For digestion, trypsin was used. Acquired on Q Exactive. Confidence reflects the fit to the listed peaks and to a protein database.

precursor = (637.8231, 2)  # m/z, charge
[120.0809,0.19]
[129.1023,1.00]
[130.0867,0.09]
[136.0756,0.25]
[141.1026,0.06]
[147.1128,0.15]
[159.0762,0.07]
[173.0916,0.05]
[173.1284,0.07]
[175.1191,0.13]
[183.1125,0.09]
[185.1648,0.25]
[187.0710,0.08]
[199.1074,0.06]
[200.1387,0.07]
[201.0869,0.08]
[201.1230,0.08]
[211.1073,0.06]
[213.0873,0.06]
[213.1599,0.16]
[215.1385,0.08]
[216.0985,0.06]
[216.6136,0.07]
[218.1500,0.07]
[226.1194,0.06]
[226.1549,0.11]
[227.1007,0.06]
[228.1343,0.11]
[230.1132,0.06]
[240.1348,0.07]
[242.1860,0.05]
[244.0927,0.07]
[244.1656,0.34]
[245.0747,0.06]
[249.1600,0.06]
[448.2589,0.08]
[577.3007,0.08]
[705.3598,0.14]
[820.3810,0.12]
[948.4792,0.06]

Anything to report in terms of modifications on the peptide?
No modification to report.

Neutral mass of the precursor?
Subtract 1.00728 from the m/z and multiply the result by 2: 1273.632 Da.

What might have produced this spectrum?
- INNEQVEGFPK - very strong, 99%

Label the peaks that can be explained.
| m/z | ion |
|---|---|
| 120.0809 | immonium F |
| 129.1023 | y1-H2O |
| 130.0867 | y1-NH3 |
| 147.1128 | y1 |
| 200.1387 | a2 |
| 211.1073 | b2-NH3 |
| 226.1549 | y2-H2O |
| 228.1343 | b2 |
| 244.1656 | y2 |
| 448.2589 | y4 |
| 577.3007 | y5 |

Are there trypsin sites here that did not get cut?
It has none.